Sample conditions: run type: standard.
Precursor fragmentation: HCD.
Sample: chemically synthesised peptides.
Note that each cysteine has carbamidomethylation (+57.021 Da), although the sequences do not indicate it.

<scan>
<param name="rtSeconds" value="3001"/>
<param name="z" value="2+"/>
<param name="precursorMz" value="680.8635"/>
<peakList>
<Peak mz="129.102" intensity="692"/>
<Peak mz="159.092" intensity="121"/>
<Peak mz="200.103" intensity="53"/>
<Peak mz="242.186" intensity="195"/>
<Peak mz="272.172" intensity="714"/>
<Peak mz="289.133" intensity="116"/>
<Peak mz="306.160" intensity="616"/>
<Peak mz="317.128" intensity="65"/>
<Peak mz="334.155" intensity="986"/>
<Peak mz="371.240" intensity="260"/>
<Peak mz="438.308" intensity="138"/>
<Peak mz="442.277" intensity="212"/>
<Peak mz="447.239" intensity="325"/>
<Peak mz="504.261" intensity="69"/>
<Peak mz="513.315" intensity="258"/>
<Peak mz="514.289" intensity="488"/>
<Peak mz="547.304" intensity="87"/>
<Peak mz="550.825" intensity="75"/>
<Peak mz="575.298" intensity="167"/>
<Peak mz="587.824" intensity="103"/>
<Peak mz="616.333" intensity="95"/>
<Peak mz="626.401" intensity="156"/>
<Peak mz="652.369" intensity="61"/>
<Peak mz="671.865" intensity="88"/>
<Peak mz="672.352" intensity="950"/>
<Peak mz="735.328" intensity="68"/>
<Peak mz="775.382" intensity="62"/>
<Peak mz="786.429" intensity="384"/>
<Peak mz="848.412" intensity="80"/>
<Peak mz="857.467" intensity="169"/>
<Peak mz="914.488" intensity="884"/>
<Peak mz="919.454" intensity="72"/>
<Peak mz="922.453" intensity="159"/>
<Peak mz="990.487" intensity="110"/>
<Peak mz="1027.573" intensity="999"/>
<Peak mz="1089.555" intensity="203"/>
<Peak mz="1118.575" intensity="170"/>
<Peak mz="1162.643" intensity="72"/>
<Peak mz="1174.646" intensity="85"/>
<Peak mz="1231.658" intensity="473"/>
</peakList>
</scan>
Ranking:
1. WFLGACLAAVPR (very high)
Mods: only the fixed ones
Chemical formula: C64H97N17O14S
Precursor mass error: +0.2 ppm
Bonds covered: 10 of 11
Observed mass: 1359.712 Da
Fragment annotation:
ion	m/z
y10	1027.573
b2	334.155
prec-NH3^2	672.352
y9	914.488
y2	272.172
a2	306.160
y10^2	514.289
y7	786.429
b3	447.239
y3	371.240
y5	513.315
y4	442.277
b10	1089.555
y8	857.467
b5	575.298
y6	626.401
W immonium	159.092
b9	990.487
y11^2	587.824
prec-H2O^2	671.865
a5	547.304
y11	1174.646
b7	848.412
b8	919.454
b4	504.261
b6	735.328